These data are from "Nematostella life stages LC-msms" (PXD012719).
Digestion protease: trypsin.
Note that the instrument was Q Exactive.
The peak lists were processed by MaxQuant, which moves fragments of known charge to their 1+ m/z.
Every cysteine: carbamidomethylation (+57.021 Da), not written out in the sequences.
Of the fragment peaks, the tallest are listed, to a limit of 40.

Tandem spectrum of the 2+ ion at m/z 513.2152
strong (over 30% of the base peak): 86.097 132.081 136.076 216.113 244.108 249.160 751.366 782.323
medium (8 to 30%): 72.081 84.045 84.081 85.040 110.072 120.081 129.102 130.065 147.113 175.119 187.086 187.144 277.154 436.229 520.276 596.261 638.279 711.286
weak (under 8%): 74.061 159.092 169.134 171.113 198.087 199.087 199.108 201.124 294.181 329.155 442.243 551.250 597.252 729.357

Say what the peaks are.
- y1 +R, 175.119
- y4 +GGF, 436.229
- y5 +C, 596.261
- y6 +D, 711.286
- y7 +A, 782.323
- b2 +GW, 244.108
- a2, 216.113
- Imm-F, 120.081
- Imm-W, 159.092

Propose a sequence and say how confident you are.
GWADCGGFR, probability 0.99